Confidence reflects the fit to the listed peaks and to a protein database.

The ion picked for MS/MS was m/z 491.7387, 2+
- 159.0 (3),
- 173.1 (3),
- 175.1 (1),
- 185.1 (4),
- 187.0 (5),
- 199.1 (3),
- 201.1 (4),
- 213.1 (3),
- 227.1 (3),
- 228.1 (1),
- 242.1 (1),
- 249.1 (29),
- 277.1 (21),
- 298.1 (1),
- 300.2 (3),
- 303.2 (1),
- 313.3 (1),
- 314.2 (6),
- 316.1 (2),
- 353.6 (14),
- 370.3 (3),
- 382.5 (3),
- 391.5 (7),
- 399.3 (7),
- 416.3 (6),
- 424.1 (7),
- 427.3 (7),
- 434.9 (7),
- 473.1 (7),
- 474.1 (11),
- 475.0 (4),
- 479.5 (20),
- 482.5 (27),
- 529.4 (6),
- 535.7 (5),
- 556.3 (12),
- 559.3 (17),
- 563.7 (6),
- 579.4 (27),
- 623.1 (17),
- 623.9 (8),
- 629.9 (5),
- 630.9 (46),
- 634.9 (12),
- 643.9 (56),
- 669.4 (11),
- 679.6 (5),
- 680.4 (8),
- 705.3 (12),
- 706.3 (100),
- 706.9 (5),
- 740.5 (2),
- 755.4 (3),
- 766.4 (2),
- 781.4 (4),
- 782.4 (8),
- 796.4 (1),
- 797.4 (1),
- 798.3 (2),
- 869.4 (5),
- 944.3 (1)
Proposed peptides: {"LYFC[Carbamidomethyl]VDR[Label:13C(6)15N(4)]": 0.99}
Mods: carbamidomethylation on C4 and a heavy SILAC label on R7; Backbone bonds with an ion: 6 of 6; From protein: Insulin receptor substrate 4 (IRS4, O14654); Location: 655-661; Organism: Homo sapiens; Stretches of unproven order: none
Ion assignments: y1 185.1, a2 249.1, b2 277.1, y2 300.2, y5++ 353.6, y3 399.3, b3 424.1, precursor-H2O++ 482.5, a4 556.3, y4 559.3, y5 706.3, b6 798.3, y6 869.4

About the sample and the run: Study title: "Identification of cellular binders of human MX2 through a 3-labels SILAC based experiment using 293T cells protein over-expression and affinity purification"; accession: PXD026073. Origin (species): Homo sapiens. The study searches for cellular proteins that bind the interferon-induced antiviral protein MX2 in human 293T cells. Tagged MX2, MX1, the MX2 R11-13A mutant, GFP or GFP fused to the MX2 amino-terminal domain, or empty vector were over-expressed in cells labelled by 3-plex SILAC, affinity purified, pooled and compared by binding protein ratios. SILAC-labelled 293T cells transfected with tagged constructs; streptavidin affinity purification; pooled samples on SDS-PAGE, in-gel trypsin digestion; nanoLC C18 reversed phase, Orbitrap Velos Pro, data-dependent Top20 CID. Experimental condition: strain: 293T; material: cell lysate; extract: streptavidin affinity purification. Protease used: trypsin. The data come from LTQ Orbitrap Velos. Expect fragment mass errors of up to 0.5 m/z.